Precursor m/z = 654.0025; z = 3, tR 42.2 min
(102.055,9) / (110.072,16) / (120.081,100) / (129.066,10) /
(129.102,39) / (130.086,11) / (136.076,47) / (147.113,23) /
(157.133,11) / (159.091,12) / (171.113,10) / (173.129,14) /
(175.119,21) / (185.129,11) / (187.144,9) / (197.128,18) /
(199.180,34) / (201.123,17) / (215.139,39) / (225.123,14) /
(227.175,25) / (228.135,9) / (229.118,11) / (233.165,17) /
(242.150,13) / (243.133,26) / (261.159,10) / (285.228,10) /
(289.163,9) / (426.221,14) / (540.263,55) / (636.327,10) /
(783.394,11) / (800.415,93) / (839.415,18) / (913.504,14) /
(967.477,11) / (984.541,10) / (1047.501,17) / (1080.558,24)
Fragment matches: 120.08: imm F, 800.42: y6, 540.26: y4, 215.14: a2, 243.13: b2, 175.12: y1, 1047.50: b9, 233.17: internal LF-CO, 201.12: internal DL-CO, 110.07: imm H, 225.12: b2-H2O, 426.22: y3, 913.50: y7, 229.12: internal DL, 185.13: internal AI, 783.39: y6-NH3, 157.13: internal AI-CO, 261.16: internal LF, 636.33: y5-NH3, 984.54: y8, 102.06: a1, 228.14: internal IN, 289.16: y2
Proposed peptide: ELFDKDLDAIFINHNR [0.99]
Calculated monoisotopic mass: 1958.9850 Da; Precursor error: +0.3 ppm; Precursor neutral mass: 1958.986 Da

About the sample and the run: Sample organism: Medicago x varia. The proteins were cleaved with trypsin.